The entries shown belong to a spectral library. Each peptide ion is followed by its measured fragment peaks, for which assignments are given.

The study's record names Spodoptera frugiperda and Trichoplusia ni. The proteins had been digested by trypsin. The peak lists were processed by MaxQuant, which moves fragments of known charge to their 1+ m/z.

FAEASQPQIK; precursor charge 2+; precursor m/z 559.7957
120.081	87	imm(F)
129.102	16	y1-H2O
130.086	7	y1-NH3
136.305	3	?
147.113	25	y1
147.394	15	?
147.417	15	?
147.430	4	?
157.060	6	?
175.071	4	?
191.118	69	a2
199.108	8	?
201.087	9	internal-AE
203.067	10	?
216.099	4	internal-SQ
219.113	57	b2
226.119	22	internal-QP
227.102	7	?
246.180	9	?
339.202	7	internal-PQI
348.151	12	b3
455.742	5	?
485.310	100	y4
490.172	5	?
511.280	4	?
522.270	5	?
527.831	5	?
538.265	8	?
596.345	8	y5-NH3
700.397	44	y6
754.406	5	y7-NH3
771.435	60	y7
882.475	18	y8-H2O
891.480	6	?
900.480	89	y8
927.505	60	?
971.517	38	y9
Match confidence: confident

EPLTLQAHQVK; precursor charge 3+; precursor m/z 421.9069
120.081	4	?
129.066	2	?
129.102	23	y1-H2O
130.086	11	y1-NH3
131.118	5	?
136.076	3	?
142.124	2	?
147.113	24	y1
152.106	2	?
159.091	4	?
169.134	3	?
175.119	5	?
178.233	10	?
181.097	66	?
181.528	3	?
182.098	2	?
183.149	3	?
187.144	100	internal-LT-CO
192.990	2	?
197.128	16	internal-LT-H2O
209.092	63	b2-H2O
215.139	27	internal-LT
225.125	4	?
240.134	4	?
242.150	11	internal-LQ
246.181	5	y2
263.935	3	?
266.125	11	internal-HQ
272.172	3	?
291.671	4	y5++
294.181	6	?
320.139	3	?
337.162	17	internal-QAH
346.697	18	?
355.702	5	y6++
356.231	5	y3-H2O
374.238	11	y3
378.896	4	?
405.214	5	?
436.234	5	?
447.208	4	?
448.196	12	?
454.258	4	y8-NH3++
465.220	5	internal-QAHQ
467.760	9	?
499.301	4	?
511.300	38	y4
519.306	3	y9++
529.270	3	?
547.258	4	?
564.293	4	?
578.305	9	?
582.336	65	y5
587.334	3	?
679.349	4	?
692.385	6	?
693.372	77	y6-NH3
710.393	67	y6
716.459	5	?
745.406	3	?
788.441	13	?
823.481	52	y7
924.523	6	y8
924.530	45	?
Match confidence: confident

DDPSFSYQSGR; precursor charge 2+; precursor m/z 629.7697
120.081	4	imm(F)
129.103	11	?
130.086	2	?
136.076	16	imm(Y)
155.082	2	?
157.097	17	internal-PS-CO
167.081	9	internal-PS-H2O
173.092	8	?
175.119	3	y1
178.237	8	?
185.056	9	?
185.092	23	internal-PS
201.087	7	?
203.067	9	a2
207.113	3	?
229.091	3	?
231.061	10	b2
232.141	2	y2
275.175	2	?
314.151	8	?
319.172	10	y3
328.696	7	?
329.198	7	?
340.126	7	?
379.125	4	?
390.231	8	?
390.726	2	?
397.137	8	b4-H2O
434.737	8	?
435.239	9	?
445.745	2	?
447.232	11	y4
457.214	2	y8-H2O++
458.311	3	?
506.239	3	?
525.267	6	?
553.360	3	?
586.211	3	?
610.293	29	y5
672.337	6	?
680.302	2	y6-NH3
697.327	90	y6
731.388	3	?
756.364	2	?
779.453	36	?
801.379	3	?
844.396	94	y7
844.881	3	?
886.409	3	?
908.495	8	?
913.423	10	y8-H2O
931.427	100	y8
941.424	17	?
986.431	2	?
1010.472	3	y9-H2O
1015.456	6	?
1028.483	97	y9
1037.538	3	?
1048.316	2	?
1074.516	3	?
1086.480	2	?
1257.694	66	?
1768.808	11	?
1785.815	23	?
Match confidence: confident